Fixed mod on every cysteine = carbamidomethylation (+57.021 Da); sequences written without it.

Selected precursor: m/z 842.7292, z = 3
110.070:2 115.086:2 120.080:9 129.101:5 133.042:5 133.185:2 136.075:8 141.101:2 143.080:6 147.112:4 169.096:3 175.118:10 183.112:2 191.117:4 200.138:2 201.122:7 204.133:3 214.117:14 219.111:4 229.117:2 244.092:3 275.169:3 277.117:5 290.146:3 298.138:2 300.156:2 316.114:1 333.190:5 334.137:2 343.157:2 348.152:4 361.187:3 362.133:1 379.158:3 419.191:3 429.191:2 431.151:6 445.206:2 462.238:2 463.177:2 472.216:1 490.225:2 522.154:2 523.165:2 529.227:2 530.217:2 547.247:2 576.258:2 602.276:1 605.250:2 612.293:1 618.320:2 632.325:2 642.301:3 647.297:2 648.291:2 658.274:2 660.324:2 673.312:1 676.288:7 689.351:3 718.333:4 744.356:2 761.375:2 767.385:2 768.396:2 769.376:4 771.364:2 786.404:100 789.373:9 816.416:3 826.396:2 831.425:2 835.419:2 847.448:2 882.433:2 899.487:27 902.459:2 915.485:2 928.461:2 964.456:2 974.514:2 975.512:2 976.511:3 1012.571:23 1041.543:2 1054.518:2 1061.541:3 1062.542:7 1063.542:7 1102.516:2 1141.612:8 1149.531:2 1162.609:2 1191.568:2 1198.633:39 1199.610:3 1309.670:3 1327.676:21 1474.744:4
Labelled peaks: 147.11 [y1] | 204.13 [y3^2+] | 767.39 [y7] | 1054.52 [y9] | 1191.57 [y10] | 660.32 [y11^2+] | 882.43 [y15^2+] | 1149.53 [y20^2+] | 229.12 [b2] | 129.10 [y1-H2O] | 201.12 [a2] | 110.07 [imm. H] | 120.08 [imm. F] | 136.08 [imm. Y]
Candidates:
1) EVGADQYIDTDKHTWSTDGFLK (prob. 90%)
Mods: none
Theoretical neutral mass: 2525.1710 Da
Backbone bonds with an ion: 8 of 21
Observed mass: 2525.166 Da
Order taken from the database: E1-V2, G3-Y7, I8-D11, T14-W15, S16-G19, F20-L21

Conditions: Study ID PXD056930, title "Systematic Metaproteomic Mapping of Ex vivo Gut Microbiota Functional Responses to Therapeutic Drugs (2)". The study tests how 312 therapeutic compounds affect the metaproteomes of six ex vivo cultured human gut microbiota, looking at functional redundancy and antimicrobial resistance proteins. This deposit holds two label-free runs from the drug-screen plates. Enzyme used for proteolysis: trypsin. Fragmentation was carried out by HCD, with Orbitrap Exploris 480 as the instrument.